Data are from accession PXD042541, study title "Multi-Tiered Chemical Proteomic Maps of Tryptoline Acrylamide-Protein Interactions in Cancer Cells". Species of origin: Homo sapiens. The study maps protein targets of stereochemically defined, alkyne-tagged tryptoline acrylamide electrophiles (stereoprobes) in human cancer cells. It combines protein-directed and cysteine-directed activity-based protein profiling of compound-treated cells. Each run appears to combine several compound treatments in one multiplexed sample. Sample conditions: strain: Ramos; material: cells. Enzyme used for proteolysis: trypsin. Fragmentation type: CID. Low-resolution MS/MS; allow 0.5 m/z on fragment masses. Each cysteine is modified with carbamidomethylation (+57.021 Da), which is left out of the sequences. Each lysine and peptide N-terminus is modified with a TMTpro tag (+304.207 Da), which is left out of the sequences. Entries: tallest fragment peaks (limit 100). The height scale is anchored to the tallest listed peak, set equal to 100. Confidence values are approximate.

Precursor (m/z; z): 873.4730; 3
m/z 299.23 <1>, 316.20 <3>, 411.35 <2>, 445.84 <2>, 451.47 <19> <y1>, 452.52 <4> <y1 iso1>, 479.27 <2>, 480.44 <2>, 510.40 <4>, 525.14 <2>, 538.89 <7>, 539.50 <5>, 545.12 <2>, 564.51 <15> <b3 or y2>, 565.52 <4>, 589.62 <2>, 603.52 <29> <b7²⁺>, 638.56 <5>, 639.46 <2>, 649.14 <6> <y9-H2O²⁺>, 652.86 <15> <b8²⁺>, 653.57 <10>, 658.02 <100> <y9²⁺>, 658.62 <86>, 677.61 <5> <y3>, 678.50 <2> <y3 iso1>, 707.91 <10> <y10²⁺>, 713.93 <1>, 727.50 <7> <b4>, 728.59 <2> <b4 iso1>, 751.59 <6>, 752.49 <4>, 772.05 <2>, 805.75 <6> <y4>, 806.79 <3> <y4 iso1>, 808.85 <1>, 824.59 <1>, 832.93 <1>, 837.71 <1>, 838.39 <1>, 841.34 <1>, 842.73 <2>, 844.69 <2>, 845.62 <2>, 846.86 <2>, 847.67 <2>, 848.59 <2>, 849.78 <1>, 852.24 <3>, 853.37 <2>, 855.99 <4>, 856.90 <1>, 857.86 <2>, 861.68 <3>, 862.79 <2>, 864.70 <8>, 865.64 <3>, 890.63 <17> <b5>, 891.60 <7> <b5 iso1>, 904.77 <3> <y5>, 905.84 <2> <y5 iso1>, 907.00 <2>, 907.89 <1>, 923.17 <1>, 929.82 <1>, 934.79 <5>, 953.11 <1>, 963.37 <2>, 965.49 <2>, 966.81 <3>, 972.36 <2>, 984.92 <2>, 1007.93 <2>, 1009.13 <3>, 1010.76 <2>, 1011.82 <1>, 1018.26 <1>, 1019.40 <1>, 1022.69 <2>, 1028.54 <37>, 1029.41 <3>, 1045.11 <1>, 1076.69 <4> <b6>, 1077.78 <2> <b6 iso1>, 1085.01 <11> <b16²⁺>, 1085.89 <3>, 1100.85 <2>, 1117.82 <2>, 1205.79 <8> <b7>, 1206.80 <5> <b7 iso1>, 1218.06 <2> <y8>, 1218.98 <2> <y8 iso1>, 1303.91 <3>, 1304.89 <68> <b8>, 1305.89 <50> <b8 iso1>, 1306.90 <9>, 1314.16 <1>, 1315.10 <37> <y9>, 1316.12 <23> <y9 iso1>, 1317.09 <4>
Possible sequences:
* DSGYYWEVPPSEVQLLK | 0.99
Modified residues: only the fixed ones | Monoisotopic mass: 2617.3925 Da | Intensity explained: 61% | Organism: Homo sapiens | Observed mass: 2617.397 Da | Order taken from the database: D1-Y4, P10-E12